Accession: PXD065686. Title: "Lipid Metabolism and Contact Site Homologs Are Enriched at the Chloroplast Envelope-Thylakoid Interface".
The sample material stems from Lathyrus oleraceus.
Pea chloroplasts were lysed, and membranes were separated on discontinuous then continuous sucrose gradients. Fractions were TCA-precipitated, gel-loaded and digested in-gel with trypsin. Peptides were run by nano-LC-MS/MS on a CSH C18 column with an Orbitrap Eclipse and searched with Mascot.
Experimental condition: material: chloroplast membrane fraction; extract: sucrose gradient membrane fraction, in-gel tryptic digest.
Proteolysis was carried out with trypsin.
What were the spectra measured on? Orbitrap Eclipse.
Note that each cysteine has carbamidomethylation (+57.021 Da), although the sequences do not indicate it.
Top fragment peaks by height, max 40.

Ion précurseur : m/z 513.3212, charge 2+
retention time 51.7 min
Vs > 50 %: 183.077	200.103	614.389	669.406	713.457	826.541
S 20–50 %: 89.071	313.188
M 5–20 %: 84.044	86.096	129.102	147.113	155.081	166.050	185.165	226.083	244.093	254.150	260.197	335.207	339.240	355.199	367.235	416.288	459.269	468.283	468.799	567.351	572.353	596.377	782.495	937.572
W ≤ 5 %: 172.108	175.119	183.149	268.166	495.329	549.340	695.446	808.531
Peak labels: 84.044 (Imm-Q-17), 86.096 (Imm-L/I), 129.102 (y1-18), 147.113 (y1), 155.081 (internal PG), 172.108 (a2), 183.077 (b2-17), 200.103 (b2), 254.150 (internal PGV), 260.197 (y2), 313.188 (b3), 355.199 (internal VTPG), 367.235 (internal PGVL), 416.288 (y4), 468.799 (y9-18^2+), 596.377 (y6-18), 614.389 (y6), 695.446 (y7-18), 713.457 (y7), 808.531 (y8-18), 826.541 (y8), 937.572 (y9-17)
Call: AQLVTPGVLK (almost certain)
Mods: none
Calculated mass: 1024.6281 Da
Mass error: -0.2 ppm
Explained intensity: 70%
Bonds covered: 6 of 9
Probable co-eluting peptide: ENLPLGINR [z=2] - 175.119 (y1), 244.093 (b2), 459.269 (y4), 572.353 (y5), 669.406 (y6), 782.495 (y7)